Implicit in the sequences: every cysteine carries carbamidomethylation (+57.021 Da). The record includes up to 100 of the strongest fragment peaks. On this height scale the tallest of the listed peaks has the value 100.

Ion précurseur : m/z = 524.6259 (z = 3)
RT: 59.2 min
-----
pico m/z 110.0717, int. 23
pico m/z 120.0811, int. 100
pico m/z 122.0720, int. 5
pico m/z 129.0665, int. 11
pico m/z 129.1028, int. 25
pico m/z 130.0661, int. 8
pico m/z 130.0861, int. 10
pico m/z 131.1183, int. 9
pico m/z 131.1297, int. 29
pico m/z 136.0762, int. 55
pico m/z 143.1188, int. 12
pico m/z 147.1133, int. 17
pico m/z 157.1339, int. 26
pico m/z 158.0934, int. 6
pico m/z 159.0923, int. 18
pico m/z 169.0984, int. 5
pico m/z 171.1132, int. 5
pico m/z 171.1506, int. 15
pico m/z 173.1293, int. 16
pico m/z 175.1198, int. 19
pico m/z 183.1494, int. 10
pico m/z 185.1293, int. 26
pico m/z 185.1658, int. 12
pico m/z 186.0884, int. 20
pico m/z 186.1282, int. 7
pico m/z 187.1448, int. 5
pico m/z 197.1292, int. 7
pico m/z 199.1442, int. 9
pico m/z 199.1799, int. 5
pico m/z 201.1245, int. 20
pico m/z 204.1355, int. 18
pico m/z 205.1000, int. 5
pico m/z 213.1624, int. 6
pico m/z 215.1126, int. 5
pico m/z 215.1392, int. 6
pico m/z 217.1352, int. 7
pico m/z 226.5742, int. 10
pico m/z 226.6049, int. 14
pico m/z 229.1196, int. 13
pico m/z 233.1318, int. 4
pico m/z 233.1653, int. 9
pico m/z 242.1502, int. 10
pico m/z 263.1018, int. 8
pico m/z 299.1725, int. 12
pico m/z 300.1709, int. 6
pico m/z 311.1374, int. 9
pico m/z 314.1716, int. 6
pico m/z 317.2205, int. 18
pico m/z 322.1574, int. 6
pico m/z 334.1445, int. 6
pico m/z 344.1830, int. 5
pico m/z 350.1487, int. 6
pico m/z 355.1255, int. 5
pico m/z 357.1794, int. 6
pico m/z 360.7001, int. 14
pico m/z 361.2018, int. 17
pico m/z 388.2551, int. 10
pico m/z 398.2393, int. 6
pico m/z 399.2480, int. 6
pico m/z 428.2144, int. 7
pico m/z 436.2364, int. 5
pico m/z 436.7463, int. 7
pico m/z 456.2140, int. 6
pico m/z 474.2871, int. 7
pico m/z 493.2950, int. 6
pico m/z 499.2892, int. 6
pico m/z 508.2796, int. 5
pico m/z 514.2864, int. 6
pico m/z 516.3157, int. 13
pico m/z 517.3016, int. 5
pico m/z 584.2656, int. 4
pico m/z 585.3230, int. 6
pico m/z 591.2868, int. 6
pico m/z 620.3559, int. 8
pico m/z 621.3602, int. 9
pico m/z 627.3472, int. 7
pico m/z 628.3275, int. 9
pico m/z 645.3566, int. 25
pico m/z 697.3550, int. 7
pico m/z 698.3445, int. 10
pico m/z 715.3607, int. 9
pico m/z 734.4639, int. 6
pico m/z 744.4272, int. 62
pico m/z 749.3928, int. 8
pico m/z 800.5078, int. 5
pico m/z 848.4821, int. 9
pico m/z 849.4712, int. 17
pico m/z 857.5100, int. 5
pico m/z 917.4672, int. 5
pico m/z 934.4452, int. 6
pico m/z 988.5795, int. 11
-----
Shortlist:
#1 IALTDNSIVEQALGK | confident
Modified residues: none; Monoisotopic mass: 1570.8566 Da; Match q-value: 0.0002; Taxon: Arabidopsis thaliana
Fragment annotation:
129.1028 → y1-18
130.0861 → y1-17
147.1133 → y1
157.1339 → a2
185.1293 → b2
204.1355 → y2
242.1502 → internal ALG
314.1716 → y6-18^2
317.2205 → y3
357.1794 → internal VEQ
388.2551 → y4
428.2144 → internal VEQA
499.2892 → y5-17
514.2864 → b5
516.3157 → y5
627.3472 → y6-18
628.3275 → b6
645.3566 → y6
697.3550 → b7-18
698.3445 → b7-17
715.3607 → b7
744.4272 → y7
857.5100 → y8

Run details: The sample derives from Arabidopsis thaliana. Experimental condition: strain: Col-0; genotype: wild type; treatment: 15N metabolic labelling. Enzyme: trypsin. Note that the data were acquired on Orbitrap Exploris 240 with HCD fragmentation.